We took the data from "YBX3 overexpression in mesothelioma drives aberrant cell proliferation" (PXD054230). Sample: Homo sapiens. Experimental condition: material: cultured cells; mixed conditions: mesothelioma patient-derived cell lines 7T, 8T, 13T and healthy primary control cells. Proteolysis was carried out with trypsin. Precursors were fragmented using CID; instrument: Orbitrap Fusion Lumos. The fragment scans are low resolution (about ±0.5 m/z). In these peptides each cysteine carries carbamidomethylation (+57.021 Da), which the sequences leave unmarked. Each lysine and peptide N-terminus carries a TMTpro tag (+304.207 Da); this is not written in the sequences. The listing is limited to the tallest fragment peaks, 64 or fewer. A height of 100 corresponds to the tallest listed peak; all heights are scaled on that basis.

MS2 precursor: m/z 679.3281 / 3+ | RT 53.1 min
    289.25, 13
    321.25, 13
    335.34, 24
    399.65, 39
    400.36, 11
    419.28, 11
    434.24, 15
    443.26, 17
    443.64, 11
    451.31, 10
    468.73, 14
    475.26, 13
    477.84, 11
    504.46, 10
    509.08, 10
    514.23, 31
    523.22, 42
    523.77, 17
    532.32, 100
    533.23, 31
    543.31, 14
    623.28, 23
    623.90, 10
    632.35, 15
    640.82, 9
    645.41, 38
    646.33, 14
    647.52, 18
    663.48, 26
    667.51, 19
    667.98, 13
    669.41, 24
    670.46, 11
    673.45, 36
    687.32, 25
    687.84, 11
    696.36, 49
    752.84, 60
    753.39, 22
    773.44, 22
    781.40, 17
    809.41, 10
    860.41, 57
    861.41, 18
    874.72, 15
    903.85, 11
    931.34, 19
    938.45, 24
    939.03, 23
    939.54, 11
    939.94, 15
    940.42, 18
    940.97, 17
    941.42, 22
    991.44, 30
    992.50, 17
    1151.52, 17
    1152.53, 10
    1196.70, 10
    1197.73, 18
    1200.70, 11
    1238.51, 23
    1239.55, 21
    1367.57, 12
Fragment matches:
y2 +NR	289.25
y3 +W	475.26
y5 +IG	645.41
y6 +Q	773.44
y7 +S	860.41
y8 +M	991.44
y9 +C	1151.52
y10 +S	1238.51
y11 +E	1367.57
y13^2 +IH	809.41
b1 +N	419.28
b3 +IH	669.41
b3^2	335.34
b4^2 +E	399.65
b5^2 +S	443.26
b6^2 +C	523.22
b8^2 +MS	632.35
b9^2 +Q	696.36
b12^2 +IGW	874.72
b13^2 +N	931.34
y4-H2O	514.23
b8-H2O^2	623.28
b9-H2O^2	687.32
b2 or y4	532.32
y12^2 or b10^2	752.84
b11^2 or b4-NH3	781.40
precursor-H2O^3	673.45
y5 iso1	646.33
b3 iso1	670.46
y7 iso1	861.41
y8 iso1	992.50
y9 iso1	1152.53
y10 iso1	1239.55
Sequence: NIHESCMSQIGWNR - 99%
Mods: only the fixed ones; Formula: C79[13C]7H135N25[15N]2O26S2; Calculated mass: 2034.9689 Da; Share of listed intensity explained: 65%; Bond coverage: 11 of 13; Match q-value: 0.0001; Source protein: Glucose-6-phosphate 1-dehydrogenase (G6PD, P11413); Species: Homo sapiens; Order not fixed by the main ion series: I2-H3, I10-G11